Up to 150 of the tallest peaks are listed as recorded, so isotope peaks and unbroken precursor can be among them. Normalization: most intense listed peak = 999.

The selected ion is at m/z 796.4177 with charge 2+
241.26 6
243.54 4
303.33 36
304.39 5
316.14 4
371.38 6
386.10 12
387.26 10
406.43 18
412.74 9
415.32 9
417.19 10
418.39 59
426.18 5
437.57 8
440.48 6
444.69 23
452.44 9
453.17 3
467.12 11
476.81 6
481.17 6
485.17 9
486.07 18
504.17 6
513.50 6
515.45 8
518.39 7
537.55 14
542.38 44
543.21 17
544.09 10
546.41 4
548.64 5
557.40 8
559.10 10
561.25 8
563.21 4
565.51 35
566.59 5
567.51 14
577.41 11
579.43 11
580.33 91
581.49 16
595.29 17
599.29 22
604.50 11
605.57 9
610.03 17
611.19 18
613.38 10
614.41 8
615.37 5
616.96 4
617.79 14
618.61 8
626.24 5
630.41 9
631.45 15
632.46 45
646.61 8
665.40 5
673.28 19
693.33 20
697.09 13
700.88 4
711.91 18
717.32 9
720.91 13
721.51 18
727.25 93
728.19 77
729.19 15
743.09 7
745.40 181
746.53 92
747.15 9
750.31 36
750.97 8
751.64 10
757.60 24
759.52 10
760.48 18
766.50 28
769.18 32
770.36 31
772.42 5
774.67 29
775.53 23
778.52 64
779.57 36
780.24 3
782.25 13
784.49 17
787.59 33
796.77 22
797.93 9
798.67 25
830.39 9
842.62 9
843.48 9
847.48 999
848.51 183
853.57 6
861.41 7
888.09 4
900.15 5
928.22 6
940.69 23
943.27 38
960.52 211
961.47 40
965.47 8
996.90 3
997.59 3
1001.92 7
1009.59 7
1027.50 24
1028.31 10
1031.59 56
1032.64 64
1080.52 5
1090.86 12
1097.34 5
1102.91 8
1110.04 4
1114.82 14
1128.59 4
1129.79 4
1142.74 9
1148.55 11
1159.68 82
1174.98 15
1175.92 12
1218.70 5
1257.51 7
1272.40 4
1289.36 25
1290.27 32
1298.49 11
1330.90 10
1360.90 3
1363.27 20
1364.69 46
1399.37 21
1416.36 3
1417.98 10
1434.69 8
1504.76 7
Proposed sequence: VFSVQALPGQFDQR - very strong
Modified residues: none
Precursor mass error: +3.4 ppm
Matched intensity: 57%
Cleavages seen: 8 of 13
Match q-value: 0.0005
Taxon: Butyrivibrio fibrisolvens
Observed mass: 1590.821 Da
Fragment matches: 303.33 (y2); 418.39 (y3); 565.51 (y4); 566.59 (y4 iso1); 580.33 (y10(2+)); 632.46 (b6); 727.25 (b7-H2O); 745.40 (b7); 746.53 (b7 iso1); 750.31 (y6); 787.59 (parent-H2O(2+)); 847.48 (y7); 848.51 (y7 iso1); 960.52 (y8); 961.47 (y8 iso1); 1027.50 (b10); 1028.31 (b10 iso1); 1031.59 (y9); 1159.68 (y10)

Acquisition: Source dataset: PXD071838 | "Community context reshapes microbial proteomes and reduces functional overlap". Cleaved with trypsin. Fragmentation was carried out by CID. MS2 resolution: low (0.5 m/z tolerance).